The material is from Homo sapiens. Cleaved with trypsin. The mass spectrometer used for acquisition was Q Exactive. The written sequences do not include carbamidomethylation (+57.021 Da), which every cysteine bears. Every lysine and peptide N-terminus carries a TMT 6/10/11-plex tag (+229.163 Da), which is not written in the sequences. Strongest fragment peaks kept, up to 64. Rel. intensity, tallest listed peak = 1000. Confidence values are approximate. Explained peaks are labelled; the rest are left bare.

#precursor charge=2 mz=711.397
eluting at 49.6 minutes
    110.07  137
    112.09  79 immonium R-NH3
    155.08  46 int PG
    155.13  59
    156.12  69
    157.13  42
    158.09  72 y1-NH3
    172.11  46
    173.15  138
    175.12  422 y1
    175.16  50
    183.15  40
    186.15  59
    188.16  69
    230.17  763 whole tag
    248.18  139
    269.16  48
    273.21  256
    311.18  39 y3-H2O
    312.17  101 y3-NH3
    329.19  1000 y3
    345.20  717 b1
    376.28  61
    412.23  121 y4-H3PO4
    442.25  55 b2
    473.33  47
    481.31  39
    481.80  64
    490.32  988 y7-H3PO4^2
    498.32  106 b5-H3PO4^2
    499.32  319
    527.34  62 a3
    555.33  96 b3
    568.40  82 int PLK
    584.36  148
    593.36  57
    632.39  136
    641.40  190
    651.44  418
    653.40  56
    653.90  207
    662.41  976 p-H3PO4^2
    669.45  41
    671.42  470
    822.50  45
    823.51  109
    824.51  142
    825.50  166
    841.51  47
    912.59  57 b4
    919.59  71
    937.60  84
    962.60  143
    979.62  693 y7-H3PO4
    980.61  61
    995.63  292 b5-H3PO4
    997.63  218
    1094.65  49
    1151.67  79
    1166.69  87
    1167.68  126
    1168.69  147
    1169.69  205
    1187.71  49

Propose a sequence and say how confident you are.
DPLKT[+79.9663]PGR (prob. 99%)

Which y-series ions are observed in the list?
y1 and y3.

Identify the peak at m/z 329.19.
The peak at m/z 329.19 comes from y3, that is, the last 3 residues (PGR), charge 1+.

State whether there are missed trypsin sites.
1: after K4.

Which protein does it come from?
Aladin (AAAS, Q9NRG9), residues 53 to 60.